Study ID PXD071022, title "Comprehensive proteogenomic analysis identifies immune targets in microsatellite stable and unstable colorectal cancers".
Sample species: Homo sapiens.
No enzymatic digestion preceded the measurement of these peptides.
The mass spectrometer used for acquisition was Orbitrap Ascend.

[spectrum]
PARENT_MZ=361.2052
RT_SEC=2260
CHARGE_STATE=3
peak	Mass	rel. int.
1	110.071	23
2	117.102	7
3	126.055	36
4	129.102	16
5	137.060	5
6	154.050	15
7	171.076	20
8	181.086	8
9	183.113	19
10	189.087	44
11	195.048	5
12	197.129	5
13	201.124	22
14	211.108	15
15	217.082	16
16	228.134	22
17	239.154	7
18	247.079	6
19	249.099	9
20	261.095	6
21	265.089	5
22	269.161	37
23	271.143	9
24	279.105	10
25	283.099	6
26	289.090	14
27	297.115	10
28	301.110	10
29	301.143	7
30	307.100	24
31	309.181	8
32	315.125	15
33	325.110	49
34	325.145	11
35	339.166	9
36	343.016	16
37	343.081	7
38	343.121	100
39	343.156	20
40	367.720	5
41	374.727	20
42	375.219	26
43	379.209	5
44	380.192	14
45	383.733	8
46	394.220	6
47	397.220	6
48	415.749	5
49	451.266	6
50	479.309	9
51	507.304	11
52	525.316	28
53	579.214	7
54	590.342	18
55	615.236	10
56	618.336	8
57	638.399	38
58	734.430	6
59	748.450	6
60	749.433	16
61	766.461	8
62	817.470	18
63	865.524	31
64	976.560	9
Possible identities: {"SEVQLKQHI": "99%"}
Elemental formula: C47H80N14O15
Mass error: +0.9 ppm
Explained intensity: 33%
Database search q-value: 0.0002
From protein: Zinc finger protein 385A (ZNF385A, Q96PM9)
Protein's organism: Homo sapiens
Residues the ladder does not order: S1-E2, H8-I9
Fragment ions: immonium H (110.07); a2 (189.09); b2 (217.08); y2 (269.16); y6-NH3(2+) (375.22); y3-H2O (379.21); y3-NH3 (380.19); y6(2+) (383.73); internal KQH (394.22); y3 (397.22); y4-H2O (507.30); y4 (525.32); y5 (638.40); y6-NH3 (749.43); y6 (766.46); y7 (865.52); y8-H2O (976.56)